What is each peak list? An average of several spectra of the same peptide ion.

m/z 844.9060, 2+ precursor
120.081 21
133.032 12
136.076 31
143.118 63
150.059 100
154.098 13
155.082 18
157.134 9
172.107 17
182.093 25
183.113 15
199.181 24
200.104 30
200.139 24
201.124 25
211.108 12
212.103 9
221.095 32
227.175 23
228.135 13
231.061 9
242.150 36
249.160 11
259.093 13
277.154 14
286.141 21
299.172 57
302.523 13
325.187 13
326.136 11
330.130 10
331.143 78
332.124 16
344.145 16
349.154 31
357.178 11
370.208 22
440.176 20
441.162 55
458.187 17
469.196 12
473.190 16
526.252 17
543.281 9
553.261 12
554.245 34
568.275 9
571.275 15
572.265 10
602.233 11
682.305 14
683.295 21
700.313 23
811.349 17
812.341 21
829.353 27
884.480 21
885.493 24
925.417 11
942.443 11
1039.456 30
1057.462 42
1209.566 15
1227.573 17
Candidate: QVDDLEELDIGIQAM (99%)
Modifications: none
Molecular formula: C71H117N17O28S
Calculated mass: 1687.7975 Da
Backbone bonds with an ion: 11 of 14
Protein match: Regulator of ribonuclease activity A (rraA, P0A8R0)
Protein's organism: Escherichia coli
Order taken from the database: Q1-V2, I10-G11
Peak assignments: 150.059 is y1, 221.095 is y2, 349.154 is y3, 228.135 is b2, 458.187 is b4, 571.275 is b5, 700.313 is b6, 829.353 is b7, 942.443 is b8, 1057.462 is b9, 1227.573 is b11, 331.143 is y3-H2O, 332.124 is y3-NH3, 211.108 is b2-NH3, 326.136 is b3-NH3, 440.176 is b4-H2O, 441.162 is b4-NH3, 553.261 is b5-H2O, 554.245 is b5-NH3, 682.305 is b6-H2O, 683.295 is b6-NH3, 811.349 is b7-H2O, 812.341 is b7-NH3, 925.417 is b8-NH3, 1039.456 is b9-H2O, 1209.566 is b11-H2O, 200.139 is a2, 543.281 is a5, 172.107 is int QA-CO, 200.104 is int QA, 231.061 is int DD, 242.150 is int IQ, 259.093 is int EE, 286.141 is int DIG, 299.172 is int GIQ, 330.130 is int VDD, 344.145 is int DDL, 370.208 is int GIQA, 473.190 is int DDLE

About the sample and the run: Origin (species): Escherichia coli. MS2 fragmentation method: HCD.